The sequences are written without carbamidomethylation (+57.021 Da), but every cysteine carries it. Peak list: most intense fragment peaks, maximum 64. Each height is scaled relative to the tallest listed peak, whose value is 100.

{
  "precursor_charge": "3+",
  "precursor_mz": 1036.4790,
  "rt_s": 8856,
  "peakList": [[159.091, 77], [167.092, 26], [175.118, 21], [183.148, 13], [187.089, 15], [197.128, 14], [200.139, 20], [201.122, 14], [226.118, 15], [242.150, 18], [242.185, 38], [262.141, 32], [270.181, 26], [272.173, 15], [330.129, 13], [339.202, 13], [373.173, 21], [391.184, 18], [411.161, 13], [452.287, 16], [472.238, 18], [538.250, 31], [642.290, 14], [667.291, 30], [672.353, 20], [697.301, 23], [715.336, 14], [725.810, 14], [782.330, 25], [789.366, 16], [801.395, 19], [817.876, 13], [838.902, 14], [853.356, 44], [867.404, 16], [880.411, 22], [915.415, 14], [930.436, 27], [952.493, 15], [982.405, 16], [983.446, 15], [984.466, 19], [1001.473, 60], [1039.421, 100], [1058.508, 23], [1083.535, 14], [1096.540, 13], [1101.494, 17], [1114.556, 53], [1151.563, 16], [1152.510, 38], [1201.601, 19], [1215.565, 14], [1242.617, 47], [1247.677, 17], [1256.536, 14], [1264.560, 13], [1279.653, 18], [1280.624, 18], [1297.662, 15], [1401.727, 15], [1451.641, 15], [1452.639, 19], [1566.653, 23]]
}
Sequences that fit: {"KVEDSIEEAIQWLDGNQLGEADEFEDK": "very high, 99%"}
PTMs: none
Error: -3.3 ppm
Explained intensity: 58%
Bonds covered: 18 of 26
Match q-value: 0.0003
Protein match: Heat shock 70 kDa protein 2 (HSP70-2, P22954)
Protein positions: 575-601
Taxon: Arabidopsis thaliana
Measured neutral mass: 3106.415 Da
Order not shown by the fragments: K1-D4, S5-I6, W12-L13, G15-Q17, D26-K27
Interpreted peaks: y9 1039.421 | immonium W 159.091 | b9 1001.473 | b10 1114.556 | b11 1242.617 | y7 853.356 | y10 1152.510 | y2 262.141 | y4 538.250 | y5 667.291 | b8 930.436 | y6 782.330 | y14 1566.653 | y3-H2O 373.173 | b6 672.353 | y13 isotope 1452.639 | b9-NH3 984.466 | b7 801.395 | b4 472.238 | y3 391.184 | IQ internal 242.150 | y8 982.405 | y3-H2O 2+ 187.089 | y13 1451.641 | SI internal 201.122 | b10-H2O 1096.540 | b3-H2O 339.202 | EEA internal 330.129

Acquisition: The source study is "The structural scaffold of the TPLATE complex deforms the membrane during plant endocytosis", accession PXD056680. Taxon: Arabidopsis thaliana. Proteins were cut into peptides with trypsin.